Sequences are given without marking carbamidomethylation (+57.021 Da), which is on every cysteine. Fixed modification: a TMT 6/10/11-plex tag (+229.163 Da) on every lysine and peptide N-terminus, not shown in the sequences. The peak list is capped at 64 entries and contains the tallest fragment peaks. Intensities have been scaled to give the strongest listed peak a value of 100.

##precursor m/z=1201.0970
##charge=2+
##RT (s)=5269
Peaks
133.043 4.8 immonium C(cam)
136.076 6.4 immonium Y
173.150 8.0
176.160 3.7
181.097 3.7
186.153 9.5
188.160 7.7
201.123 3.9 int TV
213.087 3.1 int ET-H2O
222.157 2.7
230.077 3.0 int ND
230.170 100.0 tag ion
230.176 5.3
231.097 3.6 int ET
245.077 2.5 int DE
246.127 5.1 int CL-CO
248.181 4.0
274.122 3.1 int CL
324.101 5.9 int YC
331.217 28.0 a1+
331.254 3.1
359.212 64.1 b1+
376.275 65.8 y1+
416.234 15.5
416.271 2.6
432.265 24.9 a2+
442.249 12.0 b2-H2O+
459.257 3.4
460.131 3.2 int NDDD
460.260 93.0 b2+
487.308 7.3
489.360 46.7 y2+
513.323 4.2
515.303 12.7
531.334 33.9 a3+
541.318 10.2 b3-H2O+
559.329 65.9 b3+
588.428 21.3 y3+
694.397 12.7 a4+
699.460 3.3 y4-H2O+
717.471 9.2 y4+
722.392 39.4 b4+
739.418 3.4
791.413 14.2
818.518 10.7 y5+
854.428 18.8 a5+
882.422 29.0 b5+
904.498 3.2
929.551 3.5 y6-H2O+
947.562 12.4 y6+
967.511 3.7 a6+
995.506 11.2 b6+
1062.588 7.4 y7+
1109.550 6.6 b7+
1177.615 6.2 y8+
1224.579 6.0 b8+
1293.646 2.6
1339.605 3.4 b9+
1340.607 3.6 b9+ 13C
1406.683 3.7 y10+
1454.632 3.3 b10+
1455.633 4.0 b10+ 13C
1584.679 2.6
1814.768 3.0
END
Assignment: ETVYCLNDDDETEVLK, 99%
Mods: only the fixed ones
Formula: C97[13C]8H167N21[15N]2O38S
Calculated mass: 2400.1772 Da
Precursor mass error: +0.9 ppm
Backbone bonds with an ion: 15 of 15
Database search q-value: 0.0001
Precursor neutral mass: 2400.179 Da
Order taken from the database: none

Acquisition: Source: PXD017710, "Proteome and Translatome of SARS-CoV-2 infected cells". organism=Homo sapiens. Recorded for this sample: run type: fraction series; material: cells; fraction: 1. The protease here was trypsin. Mass spectrometer Q Exactive HF, fragmentation HCD.